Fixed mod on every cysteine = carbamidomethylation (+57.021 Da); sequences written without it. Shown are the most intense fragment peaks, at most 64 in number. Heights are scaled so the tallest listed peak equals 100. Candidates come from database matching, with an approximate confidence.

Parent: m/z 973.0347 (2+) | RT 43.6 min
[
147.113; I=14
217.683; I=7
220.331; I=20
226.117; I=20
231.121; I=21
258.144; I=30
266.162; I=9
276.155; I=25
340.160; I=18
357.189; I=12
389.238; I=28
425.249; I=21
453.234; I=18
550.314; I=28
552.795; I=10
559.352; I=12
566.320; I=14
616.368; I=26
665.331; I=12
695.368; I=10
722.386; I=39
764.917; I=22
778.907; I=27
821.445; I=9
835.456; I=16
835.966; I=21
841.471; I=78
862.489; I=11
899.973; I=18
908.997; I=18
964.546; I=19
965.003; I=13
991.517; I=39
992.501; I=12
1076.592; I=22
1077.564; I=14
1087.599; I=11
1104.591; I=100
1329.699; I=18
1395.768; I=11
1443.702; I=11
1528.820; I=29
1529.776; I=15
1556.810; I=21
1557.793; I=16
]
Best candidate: KHQRPTNELPQGGIIEK (confidence 0.99)
Calculated monoisotopic mass: 1944.0541 Da | Precursor mass error: +0.4 ppm | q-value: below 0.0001 | Measured neutral mass: 1944.055 Da
Interpreted peaks: 147.113 (y(1)) | 226.117 (int PQ) | 258.144 (y(2)-H2O) | 266.162 (b(2)) | 276.155 (y(2)) | 340.160 (int PQGG) | 389.238 (y(3)) | 550.314 (b(4)) | 552.795 (b(9)++) | 559.352 (y(5)) | 616.368 (y(6)) | 722.386 (b(13)++) | 778.907 (b(14)++) | 835.456 (b(15)++) | 841.471 (y(8)) | 899.973 (b(16)++) | 908.997 (y(16)++) | 991.517 (b(8)) | 1076.592 (a(9)) | 1104.591 (b(9)) | 1329.699 (b(11)) | 1395.768 (y(13)) | 1556.810 (b(14))

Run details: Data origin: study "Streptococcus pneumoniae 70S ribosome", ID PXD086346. The biological source of the sample is Streptococcus pneumoniae TIGR4. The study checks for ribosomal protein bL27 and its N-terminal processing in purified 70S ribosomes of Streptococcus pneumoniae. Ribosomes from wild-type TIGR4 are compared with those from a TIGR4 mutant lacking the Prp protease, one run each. Experimental condition: strain: TIGR4; material: purified 70S ribosome; genotype: wild type; extract: in-gel trypsin digest, three gel slices. Proteins were digested with trypsin. Measured on Q Exactive HF.